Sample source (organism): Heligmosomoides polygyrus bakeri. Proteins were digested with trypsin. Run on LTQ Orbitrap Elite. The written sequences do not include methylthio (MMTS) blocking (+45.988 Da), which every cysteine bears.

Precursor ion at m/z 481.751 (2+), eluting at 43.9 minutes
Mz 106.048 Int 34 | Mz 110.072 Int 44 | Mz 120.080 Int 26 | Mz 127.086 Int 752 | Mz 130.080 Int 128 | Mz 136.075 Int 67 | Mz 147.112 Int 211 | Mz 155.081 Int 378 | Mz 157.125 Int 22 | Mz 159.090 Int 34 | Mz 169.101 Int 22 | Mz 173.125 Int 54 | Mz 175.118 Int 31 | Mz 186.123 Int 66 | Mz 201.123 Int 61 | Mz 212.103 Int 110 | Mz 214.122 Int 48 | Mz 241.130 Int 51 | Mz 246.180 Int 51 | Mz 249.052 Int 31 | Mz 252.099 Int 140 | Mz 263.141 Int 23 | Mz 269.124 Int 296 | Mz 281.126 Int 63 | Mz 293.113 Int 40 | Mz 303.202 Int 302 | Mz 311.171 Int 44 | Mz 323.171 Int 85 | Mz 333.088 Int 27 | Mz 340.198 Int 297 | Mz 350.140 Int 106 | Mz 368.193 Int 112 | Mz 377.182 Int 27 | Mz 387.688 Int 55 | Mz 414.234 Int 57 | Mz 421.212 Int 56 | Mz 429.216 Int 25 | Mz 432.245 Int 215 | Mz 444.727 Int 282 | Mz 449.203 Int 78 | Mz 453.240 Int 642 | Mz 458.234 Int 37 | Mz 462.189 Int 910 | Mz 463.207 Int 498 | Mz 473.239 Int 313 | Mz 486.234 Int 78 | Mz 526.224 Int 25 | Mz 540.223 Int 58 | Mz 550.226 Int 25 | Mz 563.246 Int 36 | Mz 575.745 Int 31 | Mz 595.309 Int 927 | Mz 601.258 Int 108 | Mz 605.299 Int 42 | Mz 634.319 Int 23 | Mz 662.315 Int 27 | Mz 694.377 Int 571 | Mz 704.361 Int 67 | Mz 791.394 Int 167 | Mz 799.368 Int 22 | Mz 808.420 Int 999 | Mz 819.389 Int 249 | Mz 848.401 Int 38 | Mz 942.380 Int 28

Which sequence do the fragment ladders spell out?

The 2+ precursor ion, m/z 481.751, has neutral mass 961.487 Da.

y ions read from the C-terminal end; the starting point is water plus a proton (19.018):
y1 147.112: +128.094 = K
y2 246.180: +99.068 = V
y3 303.202: +57.022 = G
y4 432.245: +129.043 = E
y5 595.309: +163.064 = Y
y6 694.377: +99.068 = V
y7 808.420: +114.043 = N
Mass difference, last y ion to MH+: 154.07 = maybe G + P; order not shown

b series, read from the N-terminus, beginning at a proton (1.007):
b2 155.081: +154.074 = maybe G + P; order not shown
b3 269.124: +114.043 = N
b4 368.193: +99.069 = V

These singly charged ions give only part of the sequence: [154.074 Da]NVYEGVK.

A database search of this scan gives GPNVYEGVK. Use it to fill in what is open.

GP weighs 154.074, for the gap of 154.074.
Total: 961.487 Da calculated, 961.487 Da from the precursor.

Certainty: 0.99
Assignments: 147.112: y1 +K | 246.180: y2 +V | 303.202: y3 +G | 432.245: y4 +E | 595.309: y5 +Y | 694.377: y6 +V | 808.420: y7 +N | 453.240: y8++ +P | 155.081: b2 +GP | 269.124: b3 +N | 368.193: b4 +V | 414.234: y4-H2O | 791.394: y7-NH3 | 444.727: y8-NH3++ | 252.099: b3-NH3 | 799.368: b8-NH3 | 127.086: a2 | 241.130: a3 | 340.198: a4 | 473.239: prec-NH3++ | 212.103: internal PN | 263.141: internal VY | 293.113: internal YE | 311.171: internal PNV | 377.182: internal NVY | 449.203: internal VYEG | 136.075: imm. Y